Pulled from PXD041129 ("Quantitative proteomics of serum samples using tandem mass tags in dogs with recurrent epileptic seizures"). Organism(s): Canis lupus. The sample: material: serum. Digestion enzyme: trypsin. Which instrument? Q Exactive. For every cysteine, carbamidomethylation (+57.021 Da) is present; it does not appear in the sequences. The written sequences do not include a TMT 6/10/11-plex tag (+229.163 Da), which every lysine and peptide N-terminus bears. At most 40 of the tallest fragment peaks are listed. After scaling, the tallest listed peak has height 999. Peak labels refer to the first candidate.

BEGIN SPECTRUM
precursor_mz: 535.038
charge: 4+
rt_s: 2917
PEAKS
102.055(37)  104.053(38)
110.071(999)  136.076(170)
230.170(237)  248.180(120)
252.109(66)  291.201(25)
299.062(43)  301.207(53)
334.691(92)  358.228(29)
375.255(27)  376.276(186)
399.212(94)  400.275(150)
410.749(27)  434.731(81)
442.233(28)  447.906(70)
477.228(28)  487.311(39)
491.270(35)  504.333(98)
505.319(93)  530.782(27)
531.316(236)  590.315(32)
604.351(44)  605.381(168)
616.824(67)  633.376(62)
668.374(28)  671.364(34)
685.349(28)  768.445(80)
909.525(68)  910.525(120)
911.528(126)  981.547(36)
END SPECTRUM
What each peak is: 102.055 is Imm-E, 104.053 is Imm-M, 110.071 is Imm-H, 136.076 is Imm-Y, 230.170 is cleaved tag, 252.109 is internal-HN, 301.207 is b1, 334.691 is b4²⁺, 376.276 is y1, 399.212 is b5²⁺, 400.275 is b2, 434.731 is b6²⁺, 487.311 is y2-NH3, 491.270 is b7²⁺, 504.333 is y2, 530.782 is precursor-NH3⁴⁺, 531.316 is b3, 605.381 is y3, 616.824 is b9²⁺, 668.374 is b4, 685.349 is b10²⁺, 768.445 is y4, 981.547 is b7
Candidates, best first: {"AVMHEALHNHYTQK": "very high"}
PTMs: only the fixed ones; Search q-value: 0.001; Termini: one end was not made by the enzyme; Order not shown by the fragments: H8-N9